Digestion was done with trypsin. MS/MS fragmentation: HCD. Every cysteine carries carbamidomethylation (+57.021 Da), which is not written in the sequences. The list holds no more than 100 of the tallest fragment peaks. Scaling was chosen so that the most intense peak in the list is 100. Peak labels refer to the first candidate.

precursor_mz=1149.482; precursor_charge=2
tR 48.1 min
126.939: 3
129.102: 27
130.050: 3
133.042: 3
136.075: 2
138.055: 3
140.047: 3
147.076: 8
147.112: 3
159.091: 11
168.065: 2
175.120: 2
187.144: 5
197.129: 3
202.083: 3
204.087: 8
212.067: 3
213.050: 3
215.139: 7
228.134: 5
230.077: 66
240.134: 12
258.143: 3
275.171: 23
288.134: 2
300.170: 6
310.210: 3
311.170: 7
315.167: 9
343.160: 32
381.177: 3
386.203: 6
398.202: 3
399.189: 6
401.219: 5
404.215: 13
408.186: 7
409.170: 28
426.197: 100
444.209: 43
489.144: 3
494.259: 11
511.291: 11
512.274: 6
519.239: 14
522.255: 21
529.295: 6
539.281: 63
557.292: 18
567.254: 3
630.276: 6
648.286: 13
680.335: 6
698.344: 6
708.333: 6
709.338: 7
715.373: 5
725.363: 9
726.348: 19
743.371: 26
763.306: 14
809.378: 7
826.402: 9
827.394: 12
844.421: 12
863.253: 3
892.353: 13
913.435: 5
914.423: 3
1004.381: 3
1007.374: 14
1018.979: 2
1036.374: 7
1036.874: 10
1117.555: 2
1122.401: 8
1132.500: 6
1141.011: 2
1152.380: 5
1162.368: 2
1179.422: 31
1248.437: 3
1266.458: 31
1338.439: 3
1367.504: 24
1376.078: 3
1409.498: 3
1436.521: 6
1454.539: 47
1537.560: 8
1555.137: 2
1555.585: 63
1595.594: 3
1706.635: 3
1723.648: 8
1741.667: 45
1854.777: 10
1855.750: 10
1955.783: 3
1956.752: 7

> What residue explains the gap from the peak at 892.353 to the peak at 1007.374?
Here the gap is 115.021, a match for aspartate (D) with its residue mass of 115.027.

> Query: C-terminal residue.
Q = glutamine.

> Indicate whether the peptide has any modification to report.
Modifications to report: none.

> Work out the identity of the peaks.
y1 +Q	147.076
y2 +K	275.171
y3 +E	404.215
y4 +D	519.239
y5 +E	648.286
y6 +D	763.306
y7 +E	892.353
y8 +D	1007.374
y9 +D	1122.401
y10 +G	1179.422
y11 +S	1266.458
y12 +T	1367.504
y13 +S	1454.539
y14 +T	1555.585
y15 +W	1741.667
y17 +TL	1955.783
b2 +DN	230.077
b3 +L	343.160
b4 +T	444.209
b5 +L	557.292
b6 +W	743.371
b7 +T	844.421
y1-NH3	130.050
y2-NH3	258.143
y3-H2O	386.203
y5-H2O	630.276
y11-H2O	1248.437
y13-H2O	1436.521
y14-H2O	1537.560
y15-H2O	1723.648
b2-H2O	212.067
b2-NH3	213.050
b4-H2O	426.197
b5-H2O	539.281
b6-H2O	725.363
b6-NH3	726.348
b7-H2O	826.402
b7-NH3	827.394
b8-H2O	913.435
b8-NH3	914.423
a2	202.083
a3	315.167
a5	529.295
a6	715.373
int(LT-CO)	187.144
int(LT-H2O)	197.129
int(LT)	215.139
int(NL)	228.134
int(WT)	288.134
int(LW)	300.170
int(TLW)	401.219
int(DEDE)	489.144
Imm-W	159.091

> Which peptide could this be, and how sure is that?
DNLTLWTSTSGDDEDEDEKQ
Assignment confidence: 0.99

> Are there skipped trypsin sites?
1, located after K19.

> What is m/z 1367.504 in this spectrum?
The identity of the m/z 1367.504 peak is y12: the last 12 residues (TSGDDEDEDEKQ), charge 1+.

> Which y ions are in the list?
y1, y2, y3, y4, y5, y6, y7, y8, y9, y10, y11, y12, y13, y14, y15 and y17.